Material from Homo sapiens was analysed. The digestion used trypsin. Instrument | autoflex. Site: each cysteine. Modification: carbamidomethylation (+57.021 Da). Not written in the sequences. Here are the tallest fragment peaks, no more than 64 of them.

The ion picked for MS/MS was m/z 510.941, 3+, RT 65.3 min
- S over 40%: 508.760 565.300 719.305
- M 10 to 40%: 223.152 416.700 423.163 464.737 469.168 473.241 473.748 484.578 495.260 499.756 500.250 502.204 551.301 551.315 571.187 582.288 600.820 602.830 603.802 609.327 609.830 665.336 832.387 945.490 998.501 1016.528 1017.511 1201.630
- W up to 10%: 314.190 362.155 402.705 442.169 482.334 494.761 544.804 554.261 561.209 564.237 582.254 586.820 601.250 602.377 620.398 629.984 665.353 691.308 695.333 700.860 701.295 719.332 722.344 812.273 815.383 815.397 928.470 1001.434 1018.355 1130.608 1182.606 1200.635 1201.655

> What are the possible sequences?
ESDHIHIIALAQAL (prob. 0.99)

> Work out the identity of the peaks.
b4 = 469.17 | b5 = 582.25 | b6 = 719.31 | b7 = 832.39 | b7^2 = 416.70 | b8 = 945.49 | b8^2 = 473.24 | b9 = 1016.53 | b9^2 = 508.76 | b10^2 = 565.30 | b11 = 1200.64 | b11^2 = 600.82 | b5-H2O = 564.24 | b6-H2O = 701.30 | b9-H2O = 998.50 | b9-H2O^2 = 499.76 | b11-H2O = 1182.61

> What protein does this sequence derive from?
Ubiquitin thioesterase OTUB1 (OTUB1, Q96FW1), residues 214 to 227.

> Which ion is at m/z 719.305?
The peak at m/z 719.305 is b6: the first 6 residues (ESDHIH), charge 1+.

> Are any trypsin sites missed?
None.

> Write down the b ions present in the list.
b4, b5, b6, b7, b8, b9, b10 and b11.